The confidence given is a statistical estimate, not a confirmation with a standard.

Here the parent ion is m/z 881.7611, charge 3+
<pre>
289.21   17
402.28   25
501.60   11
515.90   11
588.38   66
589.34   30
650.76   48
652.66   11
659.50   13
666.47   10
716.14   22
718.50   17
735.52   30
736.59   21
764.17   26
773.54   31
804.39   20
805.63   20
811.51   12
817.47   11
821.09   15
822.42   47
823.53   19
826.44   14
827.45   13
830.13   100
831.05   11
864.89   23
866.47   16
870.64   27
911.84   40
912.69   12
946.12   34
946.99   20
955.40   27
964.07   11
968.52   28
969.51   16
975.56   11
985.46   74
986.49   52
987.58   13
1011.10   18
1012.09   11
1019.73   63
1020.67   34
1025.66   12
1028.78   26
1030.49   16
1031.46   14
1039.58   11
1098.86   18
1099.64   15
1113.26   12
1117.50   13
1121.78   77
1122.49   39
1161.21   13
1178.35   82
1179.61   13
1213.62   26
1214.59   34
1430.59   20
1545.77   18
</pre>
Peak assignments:
289.21  y2 +NR
588.38  y4 +WL
735.52  y5 +F
822.42  y6 +S
985.46  y7 +Y
1213.62  y9 +DI
764.17  y12++ +SLL
1030.49  b11
1117.50  b12 +S
659.50  b14++ +SL
1430.59  b15 +L
716.14  b15++
1545.77  b16 +D
773.54  b16++
830.13  b17++ +I
911.84  b18++ +Y
1028.78  b20++ +SF
1178.35  b22++ +WL
718.50  y5-NH3
804.39  y6-H2O
968.52  y7-NH3
826.44  b9-H2O
821.09  b17-H2O++
946.12  b19-H2O++
1019.73  b20-H2O++
402.28  y3 or b5
1121.78  y19++ or b21++
589.34  y4 M+1
823.53  y6 M+1
969.51  y7-NH3 M+1
986.49  y7 M+1
Best match: ATGATQQDAN(deam)ASSLLDIYSFWLNR, tentative, 60%; alternatively ATGATQQ(deam)DANASSLLDIYSFWLNR, doubtful, 10%; alternatively ATGATQ(deam)QDANASSLLDIYSFWLNR, doubtful, 10%; alternatively something else, doubtful, 20%
Localization is not certain.
Taxon: Homo sapiens

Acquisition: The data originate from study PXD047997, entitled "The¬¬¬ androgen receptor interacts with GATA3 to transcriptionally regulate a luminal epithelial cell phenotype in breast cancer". In terms of species, the sample is from Homo sapiens. Recorded for this sample: material: breast cancer cell line chromatin; extract: chromatin immunoprecipitation (RIME). The protease here was trypsin. The instrument was LTQ Orbitrap Velos, and the fragmentation method was CID. Low-resolution MS/MS; allow 0.5 m/z on fragment masses.